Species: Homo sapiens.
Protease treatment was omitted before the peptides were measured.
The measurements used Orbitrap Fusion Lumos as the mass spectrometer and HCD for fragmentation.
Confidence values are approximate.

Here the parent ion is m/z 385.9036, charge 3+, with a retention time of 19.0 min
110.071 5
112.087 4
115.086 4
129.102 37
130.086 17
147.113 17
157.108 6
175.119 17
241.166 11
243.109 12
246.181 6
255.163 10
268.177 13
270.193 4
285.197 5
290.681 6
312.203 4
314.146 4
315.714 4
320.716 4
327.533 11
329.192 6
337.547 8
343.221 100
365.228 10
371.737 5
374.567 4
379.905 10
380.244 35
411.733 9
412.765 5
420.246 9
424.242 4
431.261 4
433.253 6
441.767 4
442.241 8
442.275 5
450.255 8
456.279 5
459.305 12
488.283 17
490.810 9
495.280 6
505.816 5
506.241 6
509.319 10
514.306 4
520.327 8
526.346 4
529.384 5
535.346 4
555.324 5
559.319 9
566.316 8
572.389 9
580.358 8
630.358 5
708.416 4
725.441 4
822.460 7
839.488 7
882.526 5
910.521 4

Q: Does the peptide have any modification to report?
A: No modification to report.

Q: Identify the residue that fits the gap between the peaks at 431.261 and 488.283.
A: Observed difference: 57.022. Matching residue: glycine (G). Residue mass: 57.021.

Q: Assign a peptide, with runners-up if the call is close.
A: KRLQAAGNAVK (prob. 99%)

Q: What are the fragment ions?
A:
112.087 → imm. R-NH3
129.102 → y1-H2O
130.086 → y1-NH3
147.113 → y1
243.109 → internal-AGN
246.181 → y2
255.163 → b4-NH3²⁺
268.177 → b2-NH3
290.681 → b5-NH3²⁺
314.146 → internal-AAGN
411.733 → b8-NH3²⁺
420.246 → b8²⁺
431.261 → y4
488.283 → y5
509.319 → b4-NH3
514.306 → y10²⁺
526.346 → b4
559.319 → y6
580.358 → b5-NH3
630.358 → y7
708.416 → b7-NH3
725.441 → b7
822.460 → b8-NH3
839.488 → b8
882.526 → a9
910.521 → b9

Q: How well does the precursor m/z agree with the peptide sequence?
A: The calculated m/z is 385.9034, so the error is +0.5 ppm.

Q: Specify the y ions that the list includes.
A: y1, y2, y4, y5, y6, y7 and y10.

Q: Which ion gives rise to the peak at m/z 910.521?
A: m/z 910.521 is b9: the first 9 residues (KRLQAAGNA), charge 1+.

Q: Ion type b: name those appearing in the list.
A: b4, b7, b8 and b9.